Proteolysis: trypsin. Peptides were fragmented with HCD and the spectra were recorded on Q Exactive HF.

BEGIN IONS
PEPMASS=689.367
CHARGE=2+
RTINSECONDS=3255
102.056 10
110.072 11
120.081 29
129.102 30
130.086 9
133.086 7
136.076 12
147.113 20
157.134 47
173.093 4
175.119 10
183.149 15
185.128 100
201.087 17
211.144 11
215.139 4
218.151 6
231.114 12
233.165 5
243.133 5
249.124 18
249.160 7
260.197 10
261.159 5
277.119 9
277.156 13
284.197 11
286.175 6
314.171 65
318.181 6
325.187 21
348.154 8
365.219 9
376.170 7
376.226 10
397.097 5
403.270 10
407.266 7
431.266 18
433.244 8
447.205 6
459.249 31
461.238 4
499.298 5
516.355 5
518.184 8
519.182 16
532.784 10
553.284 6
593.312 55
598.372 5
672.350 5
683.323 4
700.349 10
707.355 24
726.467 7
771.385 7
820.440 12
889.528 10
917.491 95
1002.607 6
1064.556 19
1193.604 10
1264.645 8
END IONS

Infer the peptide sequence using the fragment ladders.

Precursor record: m/z 689.367 | charge 2+ | neutral mass 1376.719 Da.

y series (read from the C-terminus; start 19.018, water plus a proton):
y1 147.113: +128.095 = K
y2 218.151: +71.038 = A
y3 365.219: +147.068 = F
y5 593.312: +228.093 = maybe D + L/I, or E + V, or M + P, or N + N; order not shown
y6 707.355: +114.043 = N
y7 820.440: +113.085 = L/I
y8 917.491: +97.051 = P
y9 1064.556: +147.065 = F
y10 1193.604: +129.048 = E
y11 1264.645: +71.041 = A
Step from the last y ion to MH+: 113.08 = L/I

b fragments, read from the N-terminus, starting with one proton (1.007):
b2 185.128: +184.121 = maybe A + L/I; order not shown
b3 314.171: +129.043 = E
b4 461.238: +147.067 = F

These singly charged ions give only part of the sequence: LAEFPLN<gap 228.093>FAK. L stands for leucine or isoleucine, which have the same mass.

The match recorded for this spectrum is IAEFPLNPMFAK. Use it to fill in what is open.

PM accounts for the 228.093 gap (calc. 228.093).
Its calculated mass is 1376.716 Da, and the precursor gives 1376.719.

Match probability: 99%
Fragment matches: 147.113: y1 | 218.151: y2 | 365.219: y3 | 593.312: y5 | 707.355: y6 | 820.440: y7 | 917.491: y8 | 459.249: y8++ | 1064.556: y9 | 532.784: y9++ | 1193.604: y10 | 1264.645: y11 | 185.128: b2 | 314.171: b3 | 461.238: b4 | 129.102: y1-H2O | 130.086: y1-NH3 | 157.134: a2 | 286.175: a3 | 433.244: a4 | 173.093: internal-AE-CO | 183.149: internal-PL-CO | 201.087: internal-AE | 211.144: internal-PL | 249.124: internal-EF-CO | 277.119: internal-EF | 325.187: internal-PLN | 348.154: internal-AEF | 376.170: internal-PMF | 447.205: internal-PMFA | 553.284: internal-PLNPM | 700.349: internal-PLNPMF | 102.056: immonium E | 120.081: immonium F
Further peaks fit a co-eluting peptide: LYVIYKVPQVR, charge 2, m/z 689.42; its peaks: 175.119: y1 | 277.156: b2 | 376.226: b3 | 499.298: y4 | 598.372: y5 | 726.467: y6 | 889.528: y7 | 1002.607: y8